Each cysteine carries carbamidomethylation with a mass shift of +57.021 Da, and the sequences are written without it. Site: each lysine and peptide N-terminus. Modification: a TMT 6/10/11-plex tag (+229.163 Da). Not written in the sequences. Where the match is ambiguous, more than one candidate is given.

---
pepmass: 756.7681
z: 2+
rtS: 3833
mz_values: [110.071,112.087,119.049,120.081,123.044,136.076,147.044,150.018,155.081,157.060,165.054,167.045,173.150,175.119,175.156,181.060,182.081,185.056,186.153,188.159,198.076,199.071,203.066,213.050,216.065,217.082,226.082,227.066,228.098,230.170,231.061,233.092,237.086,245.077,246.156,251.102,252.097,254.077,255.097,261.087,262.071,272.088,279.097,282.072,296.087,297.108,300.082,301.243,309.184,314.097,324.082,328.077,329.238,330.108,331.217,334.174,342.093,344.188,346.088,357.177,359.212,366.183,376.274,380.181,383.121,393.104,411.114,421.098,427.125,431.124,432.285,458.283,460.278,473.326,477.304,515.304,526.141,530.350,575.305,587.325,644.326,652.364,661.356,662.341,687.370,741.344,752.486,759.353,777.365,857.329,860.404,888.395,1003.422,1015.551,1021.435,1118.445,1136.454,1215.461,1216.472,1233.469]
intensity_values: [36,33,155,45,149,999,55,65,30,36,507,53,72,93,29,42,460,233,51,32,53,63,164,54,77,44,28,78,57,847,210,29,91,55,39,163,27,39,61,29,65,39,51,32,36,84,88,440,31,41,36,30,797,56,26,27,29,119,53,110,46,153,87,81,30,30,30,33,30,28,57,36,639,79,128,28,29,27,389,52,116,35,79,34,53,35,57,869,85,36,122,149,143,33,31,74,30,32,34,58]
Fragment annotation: 136.08 (imm Y), 182.08 (y1), 203.07 (DD-CO internal), 217.08 (DE-CO internal), 227.07 (DE-H2O internal), 230.17 (whole tag), 231.06 (DD internal), 245.08 (DE internal), 279.10 (y2-H2O), 297.11 (y2), 301.24 (a1), 329.24 (b1), 346.09 (DDD internal), 432.29 (a2), 460.28 (b2), 575.31 (b3), 644.33 (b4-H3PO4), 759.35 (b5-H3PO4), 857.33 (b5), 888.40 (b6-H3PO4), 1003.42 (b7-H3PO4), 1118.45 (b8-H3PO4), 1233.47 (b9-H3PO4)
Ranking:
#1 VMDS[Phospho]DEDDDY - very strong
Modifications: phosphorylation on S4; Molecular formula: C55[13C]4H87N11[15N]O30PS; Monoisotopic mass: 1511.5214 Da; Precursor mass error: +0.2 ppm; Explained intensity: 58%; Bond coverage: 6 of 9; Source protein: Programmed cell death protein 5 (PDCD5, O14737); Residues: 116-125; Observed mass: 1511.522 Da

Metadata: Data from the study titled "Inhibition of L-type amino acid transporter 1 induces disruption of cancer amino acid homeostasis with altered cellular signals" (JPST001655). Material from Homo sapiens was analysed. The sample was digested using trypsin. Spectra from Q Exactive.